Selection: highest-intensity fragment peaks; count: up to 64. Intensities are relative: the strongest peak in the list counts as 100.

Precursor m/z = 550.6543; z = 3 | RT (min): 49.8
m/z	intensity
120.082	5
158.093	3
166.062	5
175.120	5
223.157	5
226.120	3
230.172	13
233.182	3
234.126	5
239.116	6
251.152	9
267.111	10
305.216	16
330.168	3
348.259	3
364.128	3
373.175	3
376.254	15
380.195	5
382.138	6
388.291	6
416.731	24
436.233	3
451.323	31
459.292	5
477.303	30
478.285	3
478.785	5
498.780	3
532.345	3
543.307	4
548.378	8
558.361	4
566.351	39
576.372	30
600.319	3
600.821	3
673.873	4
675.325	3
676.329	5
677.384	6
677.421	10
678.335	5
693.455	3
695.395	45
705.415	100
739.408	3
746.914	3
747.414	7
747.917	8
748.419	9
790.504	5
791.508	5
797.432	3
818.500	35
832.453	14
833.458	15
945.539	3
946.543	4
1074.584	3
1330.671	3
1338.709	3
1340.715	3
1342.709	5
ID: [TMTpro]-ATVELHEDK[TMTpro] (firm, 99%)
Bonds covered: 8 of 8
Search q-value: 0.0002
Protein match: [Pyruvate dehydrogenase (acetyl-transferring)] kinase isozyme 3, mitochondrial (Pdk3, Q922H2)
Protein's organism: Mus musculus
Residues the ladder does not order: none
Fragment assignments:
* 705.42 = b4
* 695.40 = y3
* 566.35 = y2
* 818.50 = b5
* 451.32 = y1
* 576.37 = b3
* 477.30 = b2
* 416.73 = y4++
* 305.22 = intact tag
* 376.25 = b1
* 833.46 = y4 isotope
* 832.45 = y4
* 677.42 = a4
* 267.11 = int(HE)
* 251.15 = int(LH)
* 548.38 = a3
* 239.12 = int(HE-CO)
* 382.14 = int(HED)
* 677.38 = y3-H2O
* 459.29 = b2-H2O
* 223.16 = int(LH-CO)
* 380.20 = int(ELH)
* 790.50 = a5
* 558.36 = b3-H2O
* 945.54 = y5
* 364.13 = int(HED-H2O)
* 600.82 = b8++ isotope
* 478.29 = b6++
* 330.17 = int(TVE)
* 348.26 = a1
* 600.32 = b8++
* 1074.58 = y6

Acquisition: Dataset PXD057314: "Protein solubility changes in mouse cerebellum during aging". This one is from Mus musculus. Conditions of this sample: run type: fraction series; material: cerebellum; fraction: 54. Digestion: trypsin. Recorded with HCD fragmentation (instrument: Orbitrap Exploris 480).